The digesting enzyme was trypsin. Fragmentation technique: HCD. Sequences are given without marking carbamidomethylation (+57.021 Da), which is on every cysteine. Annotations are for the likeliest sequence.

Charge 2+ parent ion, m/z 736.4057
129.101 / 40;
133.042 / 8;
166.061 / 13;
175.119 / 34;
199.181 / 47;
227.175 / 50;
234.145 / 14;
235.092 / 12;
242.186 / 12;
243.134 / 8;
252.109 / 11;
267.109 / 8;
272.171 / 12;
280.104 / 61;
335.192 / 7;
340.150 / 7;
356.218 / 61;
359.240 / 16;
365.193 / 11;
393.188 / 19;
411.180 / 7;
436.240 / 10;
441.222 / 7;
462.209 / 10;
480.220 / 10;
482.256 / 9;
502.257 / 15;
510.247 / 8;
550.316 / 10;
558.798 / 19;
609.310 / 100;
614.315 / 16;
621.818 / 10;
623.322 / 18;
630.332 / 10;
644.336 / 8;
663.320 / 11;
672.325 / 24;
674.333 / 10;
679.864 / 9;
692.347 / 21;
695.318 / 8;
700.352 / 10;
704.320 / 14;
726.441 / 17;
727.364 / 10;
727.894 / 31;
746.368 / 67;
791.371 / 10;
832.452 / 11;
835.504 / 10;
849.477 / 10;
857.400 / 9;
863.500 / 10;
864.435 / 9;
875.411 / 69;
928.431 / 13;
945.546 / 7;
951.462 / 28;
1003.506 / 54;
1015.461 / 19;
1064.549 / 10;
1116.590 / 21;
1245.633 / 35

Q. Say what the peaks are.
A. 609.310 y5 | 875.411 y7 | 746.368 y6 | 356.218 b3 | 1003.506 y8 | 227.175 b2 | 199.181 a2 | 1245.633 y10 | 175.119 y1 | 727.894 precursor-NH3²⁺ | 1116.590 y9 | 558.798 y9²⁺ | 623.322 y10²⁺ | 726.441 b6 | 614.315 y10-H2O²⁺ | 502.257 y8²⁺ | 242.186 int. LK | 863.500 b7 | 835.504 a7 | 857.400 y7-H2O | 679.864 y11²⁺ | 243.134 int. IE | 267.109 int. EH | 441.222 y3

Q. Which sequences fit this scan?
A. LIELKEHPAHER
Confidence: 99%
Lower-ranked matches: nothing close

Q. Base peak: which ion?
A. m/z 609.310 is identified as y5, representing the last 5 residues (PAHER), charge 1+.

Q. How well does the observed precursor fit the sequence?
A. The theoretical m/z is 736.4044, which gives an error of +1.7 ppm.

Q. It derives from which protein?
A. Coatomer subunit beta (COPB1, P53618), residues 305 to 316.

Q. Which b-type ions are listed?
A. b2, b3, b6 and b7.